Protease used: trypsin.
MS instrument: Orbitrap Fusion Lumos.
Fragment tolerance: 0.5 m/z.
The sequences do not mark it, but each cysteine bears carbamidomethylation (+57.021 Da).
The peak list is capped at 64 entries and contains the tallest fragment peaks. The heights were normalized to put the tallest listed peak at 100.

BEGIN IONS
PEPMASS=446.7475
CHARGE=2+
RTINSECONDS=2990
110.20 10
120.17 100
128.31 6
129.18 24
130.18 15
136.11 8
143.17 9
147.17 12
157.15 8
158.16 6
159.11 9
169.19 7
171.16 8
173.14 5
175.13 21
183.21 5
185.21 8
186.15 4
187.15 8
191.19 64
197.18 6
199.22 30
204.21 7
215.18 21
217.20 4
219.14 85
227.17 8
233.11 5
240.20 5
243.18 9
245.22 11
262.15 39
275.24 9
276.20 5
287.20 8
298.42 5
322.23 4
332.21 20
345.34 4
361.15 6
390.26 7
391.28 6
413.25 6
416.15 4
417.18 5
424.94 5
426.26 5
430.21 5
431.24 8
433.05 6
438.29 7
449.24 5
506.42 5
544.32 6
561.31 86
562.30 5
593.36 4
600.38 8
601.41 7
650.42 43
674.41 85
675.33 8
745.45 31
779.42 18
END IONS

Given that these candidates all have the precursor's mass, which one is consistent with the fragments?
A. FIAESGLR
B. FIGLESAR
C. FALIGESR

C
Matches among the b and y ions: 5 for A, 3 for B and 8 for C.

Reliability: 99%
Fragment annotation: y1-H2O 157.15; y1 175.13; a2 191.19; b2 219.14; y2-NH3 245.22; y2 262.15; b3 332.21; y4-H2O 430.21; y4-NH3 431.24; y5-NH3 544.32; y5 561.31; y5 13C 562.30; y6 674.41; y6 13C 675.33; y7 745.45